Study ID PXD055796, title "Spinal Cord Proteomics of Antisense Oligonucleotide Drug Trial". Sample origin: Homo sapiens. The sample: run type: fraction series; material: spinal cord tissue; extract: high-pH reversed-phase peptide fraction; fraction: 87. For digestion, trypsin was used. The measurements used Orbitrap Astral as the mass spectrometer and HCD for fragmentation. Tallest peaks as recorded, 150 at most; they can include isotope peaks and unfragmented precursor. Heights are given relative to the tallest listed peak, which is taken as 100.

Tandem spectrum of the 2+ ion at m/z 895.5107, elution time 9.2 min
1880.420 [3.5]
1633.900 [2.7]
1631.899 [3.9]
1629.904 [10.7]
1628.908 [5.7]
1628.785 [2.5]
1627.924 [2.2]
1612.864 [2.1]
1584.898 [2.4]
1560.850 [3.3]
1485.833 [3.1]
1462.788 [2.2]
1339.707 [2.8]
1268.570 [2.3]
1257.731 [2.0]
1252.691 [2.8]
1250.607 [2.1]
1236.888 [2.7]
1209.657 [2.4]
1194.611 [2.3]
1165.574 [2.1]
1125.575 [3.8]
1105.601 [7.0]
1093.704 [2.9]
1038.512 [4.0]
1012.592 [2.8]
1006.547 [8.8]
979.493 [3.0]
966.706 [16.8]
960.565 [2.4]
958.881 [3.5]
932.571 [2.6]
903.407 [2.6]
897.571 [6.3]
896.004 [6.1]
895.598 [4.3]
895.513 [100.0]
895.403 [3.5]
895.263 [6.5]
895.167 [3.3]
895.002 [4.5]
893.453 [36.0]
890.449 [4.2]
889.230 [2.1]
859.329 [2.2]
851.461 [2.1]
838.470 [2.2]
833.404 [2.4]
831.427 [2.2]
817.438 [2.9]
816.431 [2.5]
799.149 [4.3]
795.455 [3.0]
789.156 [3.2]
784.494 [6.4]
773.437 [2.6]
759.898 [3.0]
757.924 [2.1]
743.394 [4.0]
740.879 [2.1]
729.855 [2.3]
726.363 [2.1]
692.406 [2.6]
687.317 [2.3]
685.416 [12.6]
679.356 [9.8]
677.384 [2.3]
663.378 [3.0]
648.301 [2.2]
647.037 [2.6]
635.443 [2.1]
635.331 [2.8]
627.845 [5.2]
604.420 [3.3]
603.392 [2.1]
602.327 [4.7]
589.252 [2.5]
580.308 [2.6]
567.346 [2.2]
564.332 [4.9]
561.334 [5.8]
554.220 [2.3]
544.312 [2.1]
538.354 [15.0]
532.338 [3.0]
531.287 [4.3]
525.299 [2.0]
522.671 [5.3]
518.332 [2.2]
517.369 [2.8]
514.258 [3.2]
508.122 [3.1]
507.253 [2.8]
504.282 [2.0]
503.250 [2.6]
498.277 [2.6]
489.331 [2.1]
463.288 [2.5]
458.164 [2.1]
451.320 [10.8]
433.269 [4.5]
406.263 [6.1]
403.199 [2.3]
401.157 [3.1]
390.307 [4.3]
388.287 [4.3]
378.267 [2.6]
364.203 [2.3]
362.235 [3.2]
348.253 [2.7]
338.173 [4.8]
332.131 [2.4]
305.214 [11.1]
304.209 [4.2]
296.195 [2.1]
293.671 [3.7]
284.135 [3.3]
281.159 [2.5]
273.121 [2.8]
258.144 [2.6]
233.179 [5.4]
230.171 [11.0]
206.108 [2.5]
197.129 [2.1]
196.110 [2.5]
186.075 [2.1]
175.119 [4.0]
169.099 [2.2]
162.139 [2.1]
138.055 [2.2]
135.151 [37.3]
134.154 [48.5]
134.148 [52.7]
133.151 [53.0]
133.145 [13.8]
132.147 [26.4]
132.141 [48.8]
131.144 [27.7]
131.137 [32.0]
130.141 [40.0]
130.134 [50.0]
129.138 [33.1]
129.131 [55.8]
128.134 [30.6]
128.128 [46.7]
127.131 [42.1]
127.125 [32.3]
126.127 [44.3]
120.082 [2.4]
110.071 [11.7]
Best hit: (+304.21)-TGTDVDIVFSK(+304.21)
How sure: high, 99%
Competing matches: -
Mods: a TMTpro tag on the N-terminus and a TMTpro tag on K11; Calculated mass: 1789.0119 Da; Precursor mass error: -2.8 ppm; Cleavages seen: 10 of 10; Source protein: Tubulin polymerization-promoting protein family member 3 (TPPP3, Q9BW30); Position in protein: 51-61; Species: Homo sapiens; Measured neutral mass: 1789.007 Da; Specificity: one end was not made by the enzyme
Interpreted peaks: 451.320 y1 | 538.354 y2 | 685.416 y3 | 784.494 y4 | 897.571 y5 | 1012.592 y6 | 406.263 b1 | 463.288 b2 | 564.332 b3 | 679.356 b4 | 893.453 b6 | 1006.547 b7 | 1105.601 b8 | 1252.691 b9 | 1339.707 b10 | 1209.657 y8-NH3 | 378.267 a1 | 895.513 p^2+ | 120.082 immonium F | 305.214 whole tag | 126.127 tag reporter | 127.125 tag reporter | 127.131 tag reporter | 128.128 tag reporter | 128.134 tag reporter | 129.131 tag reporter | 129.138 tag reporter | 130.134 tag reporter | 130.141 tag reporter | 131.137 tag reporter | 131.144 tag reporter | 132.141 tag reporter | 132.147 tag reporter | 133.145 tag reporter | 133.151 tag reporter | 134.148 tag reporter | 134.154 tag reporter | 135.151 tag reporter